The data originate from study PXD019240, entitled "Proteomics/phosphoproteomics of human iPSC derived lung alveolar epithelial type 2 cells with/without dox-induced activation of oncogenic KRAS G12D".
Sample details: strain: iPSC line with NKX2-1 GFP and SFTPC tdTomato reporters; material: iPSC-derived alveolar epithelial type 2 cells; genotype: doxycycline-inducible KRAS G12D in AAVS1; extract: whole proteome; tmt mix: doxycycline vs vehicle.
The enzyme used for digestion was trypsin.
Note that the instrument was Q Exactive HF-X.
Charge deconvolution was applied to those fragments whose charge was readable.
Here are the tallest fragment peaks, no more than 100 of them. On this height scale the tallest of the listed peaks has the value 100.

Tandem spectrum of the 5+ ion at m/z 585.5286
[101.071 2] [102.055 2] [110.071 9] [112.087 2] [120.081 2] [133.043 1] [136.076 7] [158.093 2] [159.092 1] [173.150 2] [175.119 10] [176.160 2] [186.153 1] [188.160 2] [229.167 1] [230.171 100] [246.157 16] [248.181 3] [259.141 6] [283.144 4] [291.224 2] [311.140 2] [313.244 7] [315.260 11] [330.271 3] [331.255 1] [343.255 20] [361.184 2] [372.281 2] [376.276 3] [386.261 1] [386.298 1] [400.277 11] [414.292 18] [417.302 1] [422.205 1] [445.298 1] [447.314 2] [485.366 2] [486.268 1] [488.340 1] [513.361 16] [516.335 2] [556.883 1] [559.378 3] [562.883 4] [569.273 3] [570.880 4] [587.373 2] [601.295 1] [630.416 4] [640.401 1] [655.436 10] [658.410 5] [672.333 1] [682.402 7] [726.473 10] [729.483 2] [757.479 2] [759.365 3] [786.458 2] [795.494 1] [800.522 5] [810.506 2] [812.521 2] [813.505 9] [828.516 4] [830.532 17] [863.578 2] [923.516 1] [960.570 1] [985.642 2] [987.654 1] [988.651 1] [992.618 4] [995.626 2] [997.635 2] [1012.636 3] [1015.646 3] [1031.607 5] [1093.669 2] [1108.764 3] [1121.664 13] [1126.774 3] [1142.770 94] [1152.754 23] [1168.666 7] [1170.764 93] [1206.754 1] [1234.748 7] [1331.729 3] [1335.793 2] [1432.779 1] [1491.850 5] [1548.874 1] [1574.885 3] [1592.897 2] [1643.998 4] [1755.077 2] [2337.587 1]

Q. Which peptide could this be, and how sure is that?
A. (tmt)-LYK(tmt)EELEQTYHAK(tmt)LEN(deam)AR
Chance of being right: 0.99

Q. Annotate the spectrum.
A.
175.119: y1+
246.157: y2+
361.184: y3+
960.570: y6+
1031.607: y7+
1168.666: y8+
1331.729: y9+
1432.779: y10+
343.255: b1+
863.578: b3+
992.618: b4+
1121.664: b5+
1234.748: b6+
682.402: b7++
1491.850: b8+
1592.897: b9+
158.093: y1-NH3+
1574.885: b9-H2O+
315.260: a1+
1093.669: a5+
1206.754: a6+
101.071: immonium Q
102.055: immonium E
110.071: immonium H
112.087: immonium R-NH3
136.076: immonium Y
230.171: intact tag

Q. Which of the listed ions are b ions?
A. b1, b3, b4, b5, b6, b7, b8 and b9.

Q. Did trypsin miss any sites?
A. Cleavage was missed after K3 and K13, for a total of 2.

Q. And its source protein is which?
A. Lamin-B1 (LMNB1, P20700), residues 259 to 276.

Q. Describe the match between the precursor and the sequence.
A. m/z calculated: 585.5285. Resulting error: +0.2 ppm.